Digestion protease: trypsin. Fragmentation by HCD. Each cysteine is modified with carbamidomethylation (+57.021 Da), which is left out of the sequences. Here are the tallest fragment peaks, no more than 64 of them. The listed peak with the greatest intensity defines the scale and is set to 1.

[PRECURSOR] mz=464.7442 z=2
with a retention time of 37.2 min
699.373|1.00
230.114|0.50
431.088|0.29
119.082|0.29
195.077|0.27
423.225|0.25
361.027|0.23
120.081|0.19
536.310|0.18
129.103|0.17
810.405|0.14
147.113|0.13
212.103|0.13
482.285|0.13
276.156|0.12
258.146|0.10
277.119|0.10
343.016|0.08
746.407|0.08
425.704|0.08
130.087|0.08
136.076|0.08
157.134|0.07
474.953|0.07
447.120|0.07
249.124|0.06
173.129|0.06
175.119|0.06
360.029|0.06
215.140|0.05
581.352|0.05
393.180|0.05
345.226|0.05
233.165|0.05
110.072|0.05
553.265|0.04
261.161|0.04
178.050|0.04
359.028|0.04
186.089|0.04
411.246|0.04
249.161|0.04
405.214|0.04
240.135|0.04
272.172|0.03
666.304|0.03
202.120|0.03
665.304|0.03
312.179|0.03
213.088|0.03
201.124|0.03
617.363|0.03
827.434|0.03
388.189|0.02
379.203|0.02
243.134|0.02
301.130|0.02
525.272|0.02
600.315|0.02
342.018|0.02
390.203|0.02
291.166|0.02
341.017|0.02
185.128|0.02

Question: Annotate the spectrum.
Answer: 147.113 y1 +K, 276.156 y2 +E, 423.225 y3 +F, 536.310 y4 +L, 699.373 y5 +Y, 827.434 y6 +Q, 230.114 b2 +TQ, 393.180 b3 +Y, 129.103 y1-H2O, 130.087 y1-NH3, 258.146 y2-H2O, 405.214 y3-H2O, 810.405 y6-NH3, 212.103 b2-H2O, 213.088 b2-NH3, 202.120 a2, 233.165 LF-CO internal, 249.124 FE-CO internal, 261.161 LF internal, 277.119 FE internal, 390.203 LFE internal, 553.265 YLFE internal, 120.081 immonium F, 136.076 immonium Y

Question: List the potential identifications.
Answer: TQYLFEK (confidence 0.99)